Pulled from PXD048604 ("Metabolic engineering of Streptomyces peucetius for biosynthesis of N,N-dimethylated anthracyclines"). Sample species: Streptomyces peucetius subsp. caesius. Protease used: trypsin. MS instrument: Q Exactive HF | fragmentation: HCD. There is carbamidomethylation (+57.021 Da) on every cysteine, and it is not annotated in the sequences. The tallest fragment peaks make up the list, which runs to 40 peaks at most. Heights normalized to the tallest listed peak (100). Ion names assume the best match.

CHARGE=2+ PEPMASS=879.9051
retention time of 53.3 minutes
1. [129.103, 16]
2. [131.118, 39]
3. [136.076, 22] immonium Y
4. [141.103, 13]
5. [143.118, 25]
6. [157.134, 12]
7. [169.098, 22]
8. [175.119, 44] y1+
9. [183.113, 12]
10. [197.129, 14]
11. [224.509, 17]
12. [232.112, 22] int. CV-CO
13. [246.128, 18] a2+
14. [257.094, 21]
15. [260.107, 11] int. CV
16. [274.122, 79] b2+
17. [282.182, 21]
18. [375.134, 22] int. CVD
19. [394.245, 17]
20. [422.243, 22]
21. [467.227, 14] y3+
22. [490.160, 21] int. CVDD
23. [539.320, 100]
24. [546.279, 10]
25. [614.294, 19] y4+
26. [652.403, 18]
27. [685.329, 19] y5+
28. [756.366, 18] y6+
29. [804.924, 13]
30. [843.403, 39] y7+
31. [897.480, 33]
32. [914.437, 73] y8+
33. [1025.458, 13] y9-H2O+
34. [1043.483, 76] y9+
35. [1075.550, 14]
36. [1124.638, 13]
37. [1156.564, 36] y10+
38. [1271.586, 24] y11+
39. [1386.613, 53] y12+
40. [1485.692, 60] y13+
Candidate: ICVDDLEASAAFYER
Match probability: 99%
PTMs: only the fixed ones; Elemental formula: C76H115N19O27S; Theoretical neutral mass: 1757.7931 Da; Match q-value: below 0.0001; Protein: VOC family protein (OGH68_31255, A0ABY6IER7); Position in protein: 10-24; Order not shown by the fragments: I1-C2, Y13-E14